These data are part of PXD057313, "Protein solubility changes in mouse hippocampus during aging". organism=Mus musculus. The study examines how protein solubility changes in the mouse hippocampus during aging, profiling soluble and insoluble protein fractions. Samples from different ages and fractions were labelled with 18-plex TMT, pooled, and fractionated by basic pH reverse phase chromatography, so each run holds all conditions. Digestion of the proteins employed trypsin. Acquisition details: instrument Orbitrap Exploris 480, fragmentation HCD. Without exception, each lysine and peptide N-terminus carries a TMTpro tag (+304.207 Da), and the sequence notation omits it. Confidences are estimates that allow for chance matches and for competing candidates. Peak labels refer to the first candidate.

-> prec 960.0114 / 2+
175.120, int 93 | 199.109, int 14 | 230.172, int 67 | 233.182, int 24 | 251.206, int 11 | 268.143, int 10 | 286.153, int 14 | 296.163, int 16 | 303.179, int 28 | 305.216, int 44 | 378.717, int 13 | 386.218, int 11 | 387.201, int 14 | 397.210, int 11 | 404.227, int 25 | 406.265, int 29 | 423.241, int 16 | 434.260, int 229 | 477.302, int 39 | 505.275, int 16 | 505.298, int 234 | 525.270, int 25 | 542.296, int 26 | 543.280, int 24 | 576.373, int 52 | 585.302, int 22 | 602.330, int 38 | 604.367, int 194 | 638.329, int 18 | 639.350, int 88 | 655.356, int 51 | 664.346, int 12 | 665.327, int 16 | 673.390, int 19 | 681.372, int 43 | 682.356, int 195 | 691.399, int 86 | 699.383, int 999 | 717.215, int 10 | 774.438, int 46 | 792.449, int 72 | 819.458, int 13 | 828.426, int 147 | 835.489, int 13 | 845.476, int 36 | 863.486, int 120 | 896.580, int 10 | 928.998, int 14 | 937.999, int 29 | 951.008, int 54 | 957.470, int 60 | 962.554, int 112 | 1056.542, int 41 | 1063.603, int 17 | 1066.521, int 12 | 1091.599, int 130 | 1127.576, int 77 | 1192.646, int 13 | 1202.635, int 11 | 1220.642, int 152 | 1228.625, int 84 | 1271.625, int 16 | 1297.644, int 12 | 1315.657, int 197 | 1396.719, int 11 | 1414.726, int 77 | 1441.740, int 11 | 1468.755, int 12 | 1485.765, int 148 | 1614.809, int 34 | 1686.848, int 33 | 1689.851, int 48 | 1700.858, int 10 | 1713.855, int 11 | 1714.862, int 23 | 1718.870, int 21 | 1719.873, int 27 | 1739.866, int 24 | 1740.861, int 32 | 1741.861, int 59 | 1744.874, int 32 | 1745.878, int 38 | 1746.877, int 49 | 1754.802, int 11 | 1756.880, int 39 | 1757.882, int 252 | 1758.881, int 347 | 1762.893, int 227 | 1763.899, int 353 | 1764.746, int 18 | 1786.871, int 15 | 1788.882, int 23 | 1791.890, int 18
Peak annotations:
| m/z | ion |
|---|---|
| 175.120 | y1 |
| 303.179 | y2 |
| 404.227 | y3 |
| 505.275 | y4 |
| 602.330 | y5 |
| 699.383 | y6 |
| 828.426 | y7 |
| 957.470 | y8 |
| 1056.542 | y9 |
| 1127.576 | y10 |
| 1228.625 | y11 |
| 1315.657 | y12 |
| 1485.765 | y14 |
| 434.260 | b1 |
| 505.298 | b2 |
| 604.367 | b3 |
| 691.399 | b4 |
| 792.449 | b5 |
| 863.486 | b6 |
| 962.554 | b7 |
| 1091.599 | b8 |
| 1220.642 | b9 |
| 286.153 | y2-NH3 |
| 386.218 | y3-H2O |
| 387.201 | y3-NH3 |
| 585.302 | y5-NH3 |
| 681.372 | y6-H2O |
| 682.356 | y6-NH3 |
| 1297.644 | y12-H2O |
| 673.390 | b4-H2O |
| 774.438 | b5-H2O |
| 845.476 | b6-H2O |
| 1202.635 | b9-H2O |
| 406.265 | a1 |
| 477.302 | a2 |
| 576.373 | a3 |
| 835.489 | a6 |
| 1063.603 | a8 |
| 1192.646 | a9 |
| 951.008 | parent-H2O^2 |
| 199.109 | int. PT |
| 296.163 | int. PPT |
| 397.210 | int. PPTT |
| 525.270 | int. PPTTQ |
| 305.216 | intact tag |
Possible peptides:
* EAVSTAVEEPPTTQR 99%
Formula: C75[13C]7H136N20[15N]2O30
Calculated monoisotopic mass: 1917.9968 Da
Precursor mass error: +5.9 ppm
Bonds covered: 14 of 14
From protein: Ankyrin-2 (Ank2, Q8C8R3)
Species: Mus musculus
Order not fixed by the main ion series: none